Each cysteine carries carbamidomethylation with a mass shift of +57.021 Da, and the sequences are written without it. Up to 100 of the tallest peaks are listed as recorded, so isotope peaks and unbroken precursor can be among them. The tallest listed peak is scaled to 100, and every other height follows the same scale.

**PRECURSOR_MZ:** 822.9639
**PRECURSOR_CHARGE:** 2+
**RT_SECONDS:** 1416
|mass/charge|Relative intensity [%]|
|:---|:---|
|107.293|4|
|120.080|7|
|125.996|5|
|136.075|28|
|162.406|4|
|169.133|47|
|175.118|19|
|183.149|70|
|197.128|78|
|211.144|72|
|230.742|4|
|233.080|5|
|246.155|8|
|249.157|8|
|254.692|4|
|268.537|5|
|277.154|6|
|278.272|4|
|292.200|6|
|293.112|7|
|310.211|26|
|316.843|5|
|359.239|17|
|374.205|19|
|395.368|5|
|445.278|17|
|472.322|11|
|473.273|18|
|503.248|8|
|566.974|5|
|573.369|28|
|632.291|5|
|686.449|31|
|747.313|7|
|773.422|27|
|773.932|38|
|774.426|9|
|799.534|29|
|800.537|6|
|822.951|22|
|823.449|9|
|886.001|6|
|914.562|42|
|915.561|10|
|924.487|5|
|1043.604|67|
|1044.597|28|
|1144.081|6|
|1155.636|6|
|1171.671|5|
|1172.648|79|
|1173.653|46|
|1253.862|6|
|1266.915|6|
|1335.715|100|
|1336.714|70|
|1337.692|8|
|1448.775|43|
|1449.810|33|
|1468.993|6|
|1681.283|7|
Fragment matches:
* 136.08 = immonium Y
* 169.13 = a2
* 175.12 = y1
* 183.15 = PL-28 internal
* 197.13 = b2
* 211.14 = PL internal
* 246.16 = y2
* 249.16 = LY-28 internal
* 277.15 = LY internal
* 292.20 = b3-18
* 293.11 = YE internal
* 310.21 = b3
* 359.24 = y3
* 374.21 = PLY internal
* 445.28 = a4
* 472.32 = y4
* 473.27 = b4
* 503.25 = PLYE internal
* 573.37 = y5
* 632.29 = PLYEE internal
* 686.45 = y6
* 747.31 = PLYEED internal
* 773.42 = y13^2+
* 799.53 = y7
* 800.54 = y7 iso1
* 914.56 = y8
* 915.56 = y8 iso1
* 1043.60 = y9
* 1172.65 = y10
* 1173.65 = y10 iso1
* 1335.72 = y11
* 1336.71 = y11 iso1
Top candidate: VPLYEEDLLTILAR, probability 99%
Mods: none
Elemental formula: C76H125N17O23
Error: -0.1 ppm
Intensity explained: 77%
Bond coverage: 13 of 13
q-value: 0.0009
Protein match: WD40 repeat-containing protein (DDB_G0293070, Q54CB5)
Protein positions: 1264-1277

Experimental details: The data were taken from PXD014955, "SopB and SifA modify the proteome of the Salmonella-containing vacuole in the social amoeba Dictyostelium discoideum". Organisms in this study: Dictyostelium discoideum and Salmonella enterica subsp. enterica serovar Typhimurium str. 14028S. Recorded for this sample: fraction: gel slice 2. The digesting enzyme was trypsin. Instrument and fragmentation method: Q Exactive, HCD.